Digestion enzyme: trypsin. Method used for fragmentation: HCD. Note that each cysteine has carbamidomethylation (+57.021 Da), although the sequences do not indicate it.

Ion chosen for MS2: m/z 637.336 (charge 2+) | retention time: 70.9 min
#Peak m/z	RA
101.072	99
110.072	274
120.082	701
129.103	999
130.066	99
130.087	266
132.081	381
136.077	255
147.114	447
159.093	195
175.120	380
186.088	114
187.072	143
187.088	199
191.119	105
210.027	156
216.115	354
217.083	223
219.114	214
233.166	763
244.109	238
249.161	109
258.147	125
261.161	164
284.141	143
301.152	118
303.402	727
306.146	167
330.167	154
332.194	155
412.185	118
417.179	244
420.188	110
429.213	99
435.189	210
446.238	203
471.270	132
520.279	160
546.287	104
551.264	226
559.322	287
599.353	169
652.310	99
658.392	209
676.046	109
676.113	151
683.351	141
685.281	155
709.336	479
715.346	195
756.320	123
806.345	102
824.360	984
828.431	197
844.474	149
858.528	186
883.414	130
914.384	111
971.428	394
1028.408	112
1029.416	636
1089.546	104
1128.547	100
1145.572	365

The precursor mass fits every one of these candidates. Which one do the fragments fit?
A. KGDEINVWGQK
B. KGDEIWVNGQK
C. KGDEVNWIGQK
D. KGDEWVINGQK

It is D, KGDEWVINGQK. Ion matches (b and y): 5 for A, 7 for B, 5 for C and 10 for D.

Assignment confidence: 99%
Assignments: immonium Q at 101.072; y1-H2O at 129.103; y1-NH3 at 130.087; y1 at 147.114; immonium W at 159.093; y2-NH3 at 258.147; b3 at 301.152; y3 at 332.194; b4-H2O at 412.185; y4-NH3 at 429.213; y4 at 446.238; y5 at 559.322; y6 at 658.392; b6 at 715.346; b7 at 828.431; y7 at 844.474; y10-NH3 at 1128.547; y10 at 1145.572